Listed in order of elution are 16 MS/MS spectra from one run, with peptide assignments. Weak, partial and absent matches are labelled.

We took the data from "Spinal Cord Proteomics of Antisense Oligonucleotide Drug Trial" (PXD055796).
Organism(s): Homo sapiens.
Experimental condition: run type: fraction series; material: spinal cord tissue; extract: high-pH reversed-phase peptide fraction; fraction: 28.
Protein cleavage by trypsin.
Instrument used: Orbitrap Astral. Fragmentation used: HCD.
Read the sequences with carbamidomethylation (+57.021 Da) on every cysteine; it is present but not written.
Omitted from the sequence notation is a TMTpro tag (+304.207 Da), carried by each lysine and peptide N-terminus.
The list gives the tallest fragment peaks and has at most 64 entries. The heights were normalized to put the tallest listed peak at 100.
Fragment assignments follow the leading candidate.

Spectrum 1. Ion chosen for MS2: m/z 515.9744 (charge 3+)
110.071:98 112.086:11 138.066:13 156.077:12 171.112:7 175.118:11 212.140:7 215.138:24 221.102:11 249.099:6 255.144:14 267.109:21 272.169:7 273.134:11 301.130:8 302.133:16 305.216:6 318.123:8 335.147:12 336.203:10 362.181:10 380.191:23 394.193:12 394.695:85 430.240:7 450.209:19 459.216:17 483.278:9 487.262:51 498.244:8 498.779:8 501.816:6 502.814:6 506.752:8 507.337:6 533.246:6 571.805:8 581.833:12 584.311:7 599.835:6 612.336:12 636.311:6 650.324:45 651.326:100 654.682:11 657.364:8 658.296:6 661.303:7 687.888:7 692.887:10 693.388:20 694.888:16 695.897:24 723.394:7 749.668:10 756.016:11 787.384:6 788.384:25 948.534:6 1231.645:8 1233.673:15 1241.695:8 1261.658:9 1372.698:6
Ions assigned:
175.118: y1+
335.147: y2+
533.246: y4+
483.278: y5++
507.337: b3++
318.123: y2-NH3+
112.086: R-NH3 immonium
Interpretation: YIKPTCR (prob. 90%)
Mods: only the fixed ones | Bond coverage: 4 of 6 | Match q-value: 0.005 | Taxon: Homo sapiens | Residues the ladder does not order: Y1-I2, P4-T5

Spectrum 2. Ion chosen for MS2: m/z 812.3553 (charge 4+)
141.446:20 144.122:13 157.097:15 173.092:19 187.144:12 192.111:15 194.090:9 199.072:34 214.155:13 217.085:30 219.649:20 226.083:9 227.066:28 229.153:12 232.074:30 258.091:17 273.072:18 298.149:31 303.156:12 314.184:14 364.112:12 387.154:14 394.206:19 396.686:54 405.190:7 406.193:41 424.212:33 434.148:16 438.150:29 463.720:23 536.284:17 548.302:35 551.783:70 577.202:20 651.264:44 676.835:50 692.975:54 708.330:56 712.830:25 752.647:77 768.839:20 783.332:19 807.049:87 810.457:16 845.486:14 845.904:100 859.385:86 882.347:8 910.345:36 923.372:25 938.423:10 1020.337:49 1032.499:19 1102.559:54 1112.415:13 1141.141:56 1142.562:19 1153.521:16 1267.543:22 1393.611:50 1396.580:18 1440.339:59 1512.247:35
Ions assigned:
845.486: y5+
1102.559: y7+
551.783: y7++
845.904: y13++
548.302: b3+
708.330: b4+
938.423: b6+
1267.543: b9+
1396.580: b10+
Interpretation: GADCTEDVDECAMANSNPCEHAGK (prob. 90%)
Mods: only the fixed ones | Bond coverage: 8 of 23 | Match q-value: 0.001 | Taxon: Homo sapiens | Residues the ladder does not order: G1-D3, T5-E6, D7-D9, A12-N17, P18-C19, E20-K24

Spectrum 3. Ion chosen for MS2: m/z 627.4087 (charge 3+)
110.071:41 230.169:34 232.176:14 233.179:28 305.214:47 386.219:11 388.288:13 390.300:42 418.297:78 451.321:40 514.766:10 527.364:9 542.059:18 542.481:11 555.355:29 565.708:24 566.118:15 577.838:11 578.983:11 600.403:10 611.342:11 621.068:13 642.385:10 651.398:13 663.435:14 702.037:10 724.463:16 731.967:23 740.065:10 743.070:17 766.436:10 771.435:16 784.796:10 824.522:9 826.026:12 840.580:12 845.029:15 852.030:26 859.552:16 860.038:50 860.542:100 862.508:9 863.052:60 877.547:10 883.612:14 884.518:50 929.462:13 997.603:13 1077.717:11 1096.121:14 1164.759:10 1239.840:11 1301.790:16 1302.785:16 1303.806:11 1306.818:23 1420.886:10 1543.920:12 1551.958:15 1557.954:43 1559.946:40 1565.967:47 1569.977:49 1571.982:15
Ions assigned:
451.321: y1+
883.612: y2+
663.435: y6++
731.967: y7++
418.297: b1+
555.355: b2+
642.385: b3+
771.435: b4+
386.219: b4++
884.518: b5+
997.603: b6+
390.300: a1+
527.364: a2+
110.071: H immonium
305.214: tag ion
Interpretation: IHSEILKK (prob. 99%)
Mods: only the fixed ones | Bond coverage: 7 of 7 | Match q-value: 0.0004 | Residues the ladder does not order: none

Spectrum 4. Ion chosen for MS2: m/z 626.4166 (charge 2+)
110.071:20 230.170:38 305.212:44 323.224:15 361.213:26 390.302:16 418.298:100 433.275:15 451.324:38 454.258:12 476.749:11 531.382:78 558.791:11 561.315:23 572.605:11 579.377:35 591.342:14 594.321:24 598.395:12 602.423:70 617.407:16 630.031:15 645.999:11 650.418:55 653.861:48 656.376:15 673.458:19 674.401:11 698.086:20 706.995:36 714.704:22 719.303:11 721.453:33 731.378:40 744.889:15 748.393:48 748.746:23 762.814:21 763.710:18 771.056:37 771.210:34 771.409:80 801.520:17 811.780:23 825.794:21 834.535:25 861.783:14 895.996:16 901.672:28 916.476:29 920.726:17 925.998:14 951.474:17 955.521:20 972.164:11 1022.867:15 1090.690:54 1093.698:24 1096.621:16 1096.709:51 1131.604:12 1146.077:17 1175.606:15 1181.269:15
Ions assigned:
451.324: y1+
579.377: y3+
650.418: y4+
721.453: y5+
834.535: y6+
418.298: b1+
531.382: b2+
602.423: b3+
673.458: b4+
801.520: b6+
390.302: a1+
617.407: precursor-H2O++
305.212: tag ion
Interpretation: LLAAAGK (prob. 98%)
Mods: only the fixed ones | Bond coverage: 5 of 6 | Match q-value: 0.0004 | Residues the ladder does not order: A5-G6

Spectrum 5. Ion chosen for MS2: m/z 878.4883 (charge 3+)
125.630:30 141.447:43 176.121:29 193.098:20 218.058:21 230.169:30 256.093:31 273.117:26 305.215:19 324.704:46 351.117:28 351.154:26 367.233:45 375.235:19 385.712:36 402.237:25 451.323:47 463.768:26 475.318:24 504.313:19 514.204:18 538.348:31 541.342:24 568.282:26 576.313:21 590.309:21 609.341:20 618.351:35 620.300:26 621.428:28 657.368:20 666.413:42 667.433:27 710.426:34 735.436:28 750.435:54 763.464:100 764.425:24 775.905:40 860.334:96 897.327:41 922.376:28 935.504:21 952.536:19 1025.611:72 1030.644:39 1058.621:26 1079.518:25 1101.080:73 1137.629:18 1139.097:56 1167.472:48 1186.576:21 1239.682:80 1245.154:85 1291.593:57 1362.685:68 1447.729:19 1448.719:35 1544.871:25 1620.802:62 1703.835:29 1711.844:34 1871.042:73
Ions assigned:
451.323: y1+
538.348: y2+
666.413: y3+
763.464: y4+
935.504: y6+
1448.719: y11+
750.435: b8++
324.704: y3-H2O++
735.436: b4-H2O+
305.215: tag ion
Interpretation: TLSFKPCGAQGDPQSK (prob. 90%)
Mods: only the fixed ones | Bond coverage: 7 of 15 | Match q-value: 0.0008 | Taxon: Homo sapiens | Residues the ladder does not order: T1-K5, P6-G8, A9-Q10, G11-D12

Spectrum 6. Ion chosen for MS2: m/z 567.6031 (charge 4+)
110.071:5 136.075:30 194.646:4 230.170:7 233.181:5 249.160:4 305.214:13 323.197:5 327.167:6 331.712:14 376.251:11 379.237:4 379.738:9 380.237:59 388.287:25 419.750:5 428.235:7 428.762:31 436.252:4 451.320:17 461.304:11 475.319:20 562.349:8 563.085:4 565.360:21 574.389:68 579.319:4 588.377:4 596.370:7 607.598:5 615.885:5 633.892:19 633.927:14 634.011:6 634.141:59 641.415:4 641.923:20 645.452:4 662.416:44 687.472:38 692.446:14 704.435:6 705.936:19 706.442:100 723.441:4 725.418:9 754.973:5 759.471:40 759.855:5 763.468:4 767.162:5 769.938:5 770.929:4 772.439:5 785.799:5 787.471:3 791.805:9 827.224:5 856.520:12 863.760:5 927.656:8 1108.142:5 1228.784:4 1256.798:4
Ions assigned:
451.320: y1+
565.360: y2+
662.416: y3+
331.712: y3++
759.471: y4+
380.237: y4++
856.520: y5+
428.762: y5++
376.251: b1+
475.319: b2+
574.389: b3+
687.472: b4+
641.923: b6++
706.442: b7++
754.973: b8++
323.197: y3-NH3++
562.349: int. KE
596.370: int. YK
725.418: int. YKE
136.075: Y immonium
305.214: tag ion
Interpretation: AVVIYKEPPPNK (prob. 99%)
Mods: only the fixed ones | Bond coverage: 10 of 11 | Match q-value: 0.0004 | Taxon: Homo sapiens | Residues the ladder does not order: Y5-K6

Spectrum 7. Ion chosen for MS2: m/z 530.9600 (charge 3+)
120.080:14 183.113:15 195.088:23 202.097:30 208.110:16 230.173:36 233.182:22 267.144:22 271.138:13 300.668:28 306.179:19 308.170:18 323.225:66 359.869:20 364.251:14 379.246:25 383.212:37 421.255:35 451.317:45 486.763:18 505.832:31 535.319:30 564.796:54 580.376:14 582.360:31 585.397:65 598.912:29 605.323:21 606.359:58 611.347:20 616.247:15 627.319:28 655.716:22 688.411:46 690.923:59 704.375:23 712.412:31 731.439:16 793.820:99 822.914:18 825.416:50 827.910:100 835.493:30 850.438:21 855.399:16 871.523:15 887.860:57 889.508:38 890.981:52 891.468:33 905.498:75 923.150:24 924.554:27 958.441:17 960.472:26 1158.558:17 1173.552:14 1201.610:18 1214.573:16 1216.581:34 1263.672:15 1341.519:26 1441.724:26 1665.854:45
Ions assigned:
451.317: y1+
611.347: y2+
306.179: y2++
535.319: b2+
606.359: b3+
855.399: y4-NH3+
Interpretation: MVALCTCK (prob. 90%)
Mods: only the fixed ones | Bond coverage: 4 of 7 | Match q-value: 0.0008 | Taxon: Homo sapiens | Residues the ladder does not order: M1-V2, L4-T6

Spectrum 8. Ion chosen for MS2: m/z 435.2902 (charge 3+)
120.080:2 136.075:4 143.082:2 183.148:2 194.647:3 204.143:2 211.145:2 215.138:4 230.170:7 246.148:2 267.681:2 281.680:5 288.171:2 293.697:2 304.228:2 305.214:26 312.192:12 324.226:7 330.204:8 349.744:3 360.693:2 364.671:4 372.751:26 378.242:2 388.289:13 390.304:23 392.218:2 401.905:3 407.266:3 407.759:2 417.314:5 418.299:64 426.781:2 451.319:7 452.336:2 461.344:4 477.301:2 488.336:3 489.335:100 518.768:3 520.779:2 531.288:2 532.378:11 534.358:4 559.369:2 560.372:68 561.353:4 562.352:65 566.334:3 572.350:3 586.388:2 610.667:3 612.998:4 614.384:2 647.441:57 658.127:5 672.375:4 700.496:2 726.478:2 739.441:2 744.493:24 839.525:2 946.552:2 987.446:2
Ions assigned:
451.319: y1+
647.441: y3+
324.226: y3++
744.493: y4+
372.751: y4++
560.372: b3+
726.478: y4-H2O+
532.378: a3+
407.266: int. IPVP
305.214: tag ion
Interpretation: AAIPVPK (prob. 55%)

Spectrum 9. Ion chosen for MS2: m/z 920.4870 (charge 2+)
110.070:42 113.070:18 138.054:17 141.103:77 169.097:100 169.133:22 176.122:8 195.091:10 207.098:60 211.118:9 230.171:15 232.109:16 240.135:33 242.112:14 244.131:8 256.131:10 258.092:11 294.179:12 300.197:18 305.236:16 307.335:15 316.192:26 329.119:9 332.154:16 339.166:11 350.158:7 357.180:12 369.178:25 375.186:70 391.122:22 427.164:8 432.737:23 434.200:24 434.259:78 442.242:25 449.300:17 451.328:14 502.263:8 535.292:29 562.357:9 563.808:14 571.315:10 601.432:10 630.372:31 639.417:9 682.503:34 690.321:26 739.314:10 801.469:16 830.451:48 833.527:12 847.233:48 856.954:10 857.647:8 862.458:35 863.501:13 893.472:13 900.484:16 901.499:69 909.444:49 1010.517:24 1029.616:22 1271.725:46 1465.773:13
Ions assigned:
207.098: y2+
375.186: y4+
571.315: y6+
1010.517: y11+
434.259: b1+
630.372: b3+
830.451: b5+
901.499: b6+
1465.773: b12+
357.180: y4-H2O+
240.135: int. AAP
256.131: int. PAS
294.179: int. PVP
369.178: int. EAAP
Interpretation: EPVEAAPAAEPVPAST (prob. 90%)
Mods: only the fixed ones | Bond coverage: 7 of 15 | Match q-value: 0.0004 | Taxon: Homo sapiens | Residues the ladder does not order: P2-V3, E4-A5, P7-E10, P11-V12, P13-A14, S15-T16

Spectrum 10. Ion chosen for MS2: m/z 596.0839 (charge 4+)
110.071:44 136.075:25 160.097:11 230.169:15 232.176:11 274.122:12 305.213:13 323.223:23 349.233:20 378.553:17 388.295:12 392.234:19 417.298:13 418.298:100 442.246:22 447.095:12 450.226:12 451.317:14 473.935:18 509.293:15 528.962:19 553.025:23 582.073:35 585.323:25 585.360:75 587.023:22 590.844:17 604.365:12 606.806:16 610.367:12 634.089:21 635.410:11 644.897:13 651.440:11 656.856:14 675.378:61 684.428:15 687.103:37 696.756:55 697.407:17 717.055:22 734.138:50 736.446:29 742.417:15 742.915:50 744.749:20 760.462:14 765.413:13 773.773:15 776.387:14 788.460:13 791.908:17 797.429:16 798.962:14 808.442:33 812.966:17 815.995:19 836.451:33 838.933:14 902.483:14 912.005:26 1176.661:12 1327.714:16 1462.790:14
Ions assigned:
451.317: y1+
585.360: y5++
797.429: y8++
418.298: b1+
675.378: b3+
788.460: b4+
136.075: Y immonium
305.213: tag ion
Interpretation: LPCICTYNGDKK (prob. 90%)
Mods: only the fixed ones | Bond coverage: 5 of 11 | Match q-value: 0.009 | Taxon: Homo sapiens | Residues the ladder does not order: P2-C3, C5-Y7, N8-K11

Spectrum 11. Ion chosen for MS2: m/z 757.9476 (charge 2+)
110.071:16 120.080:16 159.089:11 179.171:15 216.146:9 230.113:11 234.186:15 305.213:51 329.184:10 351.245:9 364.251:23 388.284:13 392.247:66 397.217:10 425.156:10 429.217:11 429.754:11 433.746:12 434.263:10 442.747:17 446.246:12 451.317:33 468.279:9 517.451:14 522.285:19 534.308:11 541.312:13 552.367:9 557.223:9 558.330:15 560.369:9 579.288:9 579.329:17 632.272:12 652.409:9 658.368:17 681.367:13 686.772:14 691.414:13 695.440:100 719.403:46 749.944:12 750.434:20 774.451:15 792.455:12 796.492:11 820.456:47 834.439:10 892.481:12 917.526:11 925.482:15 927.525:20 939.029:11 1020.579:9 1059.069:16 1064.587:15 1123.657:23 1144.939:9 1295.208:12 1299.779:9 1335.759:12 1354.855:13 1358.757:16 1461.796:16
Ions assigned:
451.317: y1+
695.440: y3+
796.492: y4+
927.525: y5+
1123.657: y7+
392.247: b1+
719.403: b4+
820.456: b5+
917.526: b6+
1064.587: b7+
364.251: a1+
560.369: a3+
691.414: a4+
429.217: int. PVMT
120.080: F immonium
305.213: tag ion
Interpretation: SPVMTPFK (prob. 99%)
Mods: only the fixed ones | Bond coverage: 6 of 7 | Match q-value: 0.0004 | Residues the ladder does not order: P2-V3

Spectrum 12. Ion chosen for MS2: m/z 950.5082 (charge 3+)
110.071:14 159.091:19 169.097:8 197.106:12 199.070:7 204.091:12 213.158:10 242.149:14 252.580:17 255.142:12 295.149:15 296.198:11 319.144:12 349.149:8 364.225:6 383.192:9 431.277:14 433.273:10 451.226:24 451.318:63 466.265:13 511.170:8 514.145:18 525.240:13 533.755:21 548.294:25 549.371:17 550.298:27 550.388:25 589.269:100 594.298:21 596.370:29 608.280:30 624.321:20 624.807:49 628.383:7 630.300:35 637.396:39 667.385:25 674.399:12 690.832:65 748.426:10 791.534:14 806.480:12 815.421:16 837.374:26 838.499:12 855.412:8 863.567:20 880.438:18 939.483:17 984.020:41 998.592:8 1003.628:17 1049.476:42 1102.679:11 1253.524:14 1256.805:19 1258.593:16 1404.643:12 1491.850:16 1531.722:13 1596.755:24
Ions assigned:
451.318: y1+
550.388: y2+
791.534: y4+
1256.805: y9+
433.273: b1+
548.294: b2+
855.412: b4+
1049.476: b6+
525.240: b6++
589.269: b7++
837.374: b4-H2O+
1258.593: b8-H2O+
630.300: b8-NH3++
667.385: a3+
466.265: int. PPLSA
110.071: H immonium
159.091: W immonium
Interpretation: QDFCHGQVMWPPLSALQVK (prob. 99%)
Mods: only the fixed ones | Bond coverage: 9 of 18 | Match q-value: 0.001 | Taxon: Homo sapiens | Residues the ladder does not order: F3-C4, H5-G6, V8-W10, P11-A15, L16-Q17

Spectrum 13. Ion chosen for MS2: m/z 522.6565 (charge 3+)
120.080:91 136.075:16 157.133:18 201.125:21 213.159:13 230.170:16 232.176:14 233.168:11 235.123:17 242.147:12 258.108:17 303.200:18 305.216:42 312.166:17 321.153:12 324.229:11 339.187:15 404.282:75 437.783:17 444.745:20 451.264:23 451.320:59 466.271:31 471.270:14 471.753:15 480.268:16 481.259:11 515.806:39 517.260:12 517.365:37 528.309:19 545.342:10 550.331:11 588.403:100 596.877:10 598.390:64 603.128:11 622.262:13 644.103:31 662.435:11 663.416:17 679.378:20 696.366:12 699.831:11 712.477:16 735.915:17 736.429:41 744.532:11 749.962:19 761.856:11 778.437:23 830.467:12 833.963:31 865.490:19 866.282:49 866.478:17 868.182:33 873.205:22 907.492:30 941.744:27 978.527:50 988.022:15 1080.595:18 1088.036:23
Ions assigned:
451.264: y3+
550.331: y4+
663.416: y5+
778.437: y6+
404.282: b1+
517.365: b2+
588.403: b3+
321.153: y2-NH3+
136.075: Y immonium
305.216: tag ion
Interpretation: VLAISDLVIYR (prob. 99%)
Mods: only the fixed ones | Bond coverage: 7 of 10 | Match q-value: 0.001 | Taxon: Homo sapiens | Residues the ladder does not order: I4-S5, I9-R11

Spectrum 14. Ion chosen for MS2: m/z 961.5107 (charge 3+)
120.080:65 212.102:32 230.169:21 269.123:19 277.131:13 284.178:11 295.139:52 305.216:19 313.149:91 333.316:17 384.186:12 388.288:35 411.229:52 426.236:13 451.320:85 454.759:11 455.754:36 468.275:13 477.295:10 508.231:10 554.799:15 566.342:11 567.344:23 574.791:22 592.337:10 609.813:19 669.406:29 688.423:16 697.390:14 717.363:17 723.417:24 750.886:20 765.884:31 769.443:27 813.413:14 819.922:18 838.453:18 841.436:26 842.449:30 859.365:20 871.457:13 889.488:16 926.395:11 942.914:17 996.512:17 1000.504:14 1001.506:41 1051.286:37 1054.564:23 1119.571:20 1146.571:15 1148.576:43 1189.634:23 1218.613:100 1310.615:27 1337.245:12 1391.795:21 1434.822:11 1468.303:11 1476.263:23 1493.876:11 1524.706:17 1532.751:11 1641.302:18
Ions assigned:
451.320: y1+
566.342: y2+
697.390: y3+
841.436: y5+
468.275: b1+
567.344: b2+
769.443: b4+
1000.504: b6+
1218.613: b8+
996.512: y7-NH3+
554.799: y8-H2O++
295.139: int. PNT-H2O
313.149: int. PNT
384.186: int. APNT
426.236: int. PNTL
120.080: F immonium
305.216: tag ion
Interpretation: YVTTCAFAPNTLLLATGSMDK (prob. 90%)
Mods: only the fixed ones | Bond coverage: 9 of 20 | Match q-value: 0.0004 | Taxon: Homo sapiens | Residues the ladder does not order: C5-A6, F7-A8, P9-T16, G17-S18

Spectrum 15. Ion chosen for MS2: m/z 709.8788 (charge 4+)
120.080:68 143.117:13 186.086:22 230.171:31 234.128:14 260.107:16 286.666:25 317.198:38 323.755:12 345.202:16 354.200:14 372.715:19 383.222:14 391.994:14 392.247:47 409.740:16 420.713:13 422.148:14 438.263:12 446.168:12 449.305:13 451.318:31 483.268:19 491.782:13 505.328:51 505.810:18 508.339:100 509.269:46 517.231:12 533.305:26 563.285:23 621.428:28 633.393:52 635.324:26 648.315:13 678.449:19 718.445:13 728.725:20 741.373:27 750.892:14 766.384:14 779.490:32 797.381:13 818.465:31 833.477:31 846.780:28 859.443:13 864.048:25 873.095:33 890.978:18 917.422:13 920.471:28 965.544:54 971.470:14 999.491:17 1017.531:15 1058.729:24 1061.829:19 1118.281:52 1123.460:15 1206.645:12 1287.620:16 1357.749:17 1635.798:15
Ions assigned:
451.318: y1+
508.339: y2+
621.428: y3+
678.449: y4+
779.490: y5+
392.247: b1+
505.328: b2+
633.393: b3+
818.465: b5+
965.544: b6+
1206.645: y9-H2O+
422.148: int. CFN
446.168: int. CVGE
120.080: F immonium
Interpretation: SIQQGFCFNILCVGETGIGK (prob. 99%)
Mods: only the fixed ones | Bond coverage: 10 of 19 | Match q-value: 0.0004 | Taxon: Homo sapiens | Residues the ladder does not order: Q4-G5, C7-E15

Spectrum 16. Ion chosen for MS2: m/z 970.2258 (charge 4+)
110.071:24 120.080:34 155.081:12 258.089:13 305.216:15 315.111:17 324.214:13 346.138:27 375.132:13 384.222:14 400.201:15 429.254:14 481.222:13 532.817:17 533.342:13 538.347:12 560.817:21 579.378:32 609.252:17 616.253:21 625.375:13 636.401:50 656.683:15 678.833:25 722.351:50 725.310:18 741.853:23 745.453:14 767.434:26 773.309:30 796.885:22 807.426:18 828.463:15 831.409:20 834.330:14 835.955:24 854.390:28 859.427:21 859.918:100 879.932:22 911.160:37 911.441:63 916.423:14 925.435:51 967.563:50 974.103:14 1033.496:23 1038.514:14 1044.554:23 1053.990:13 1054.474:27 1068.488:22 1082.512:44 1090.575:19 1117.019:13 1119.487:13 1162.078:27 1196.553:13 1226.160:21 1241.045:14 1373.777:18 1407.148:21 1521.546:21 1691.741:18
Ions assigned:
579.378: y2+
636.401: y3+
767.434: y4+
384.222: y4++
967.563: y6+
1090.575: b7+
678.833: b9++
722.351: b10++
831.409: b12++
859.918: b13++
925.435: b14++
1053.990: b16++
916.423: b14-H2O++
315.111: int. PCG
375.132: int. MDQ
110.071: H immonium
120.080: F immonium
305.216: tag ion
Interpretation: AQVCQQAEHSFAGMPCGIMDQFISLMGQK (prob. 90%)
Mods: only the fixed ones | Bond coverage: 11 of 28 | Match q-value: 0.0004 | Taxon: Homo sapiens | Residues the ladder does not order: A1-A7, E8-H9, F11-A12, P15-C16, G17-I23, S24-L25, Q28-K29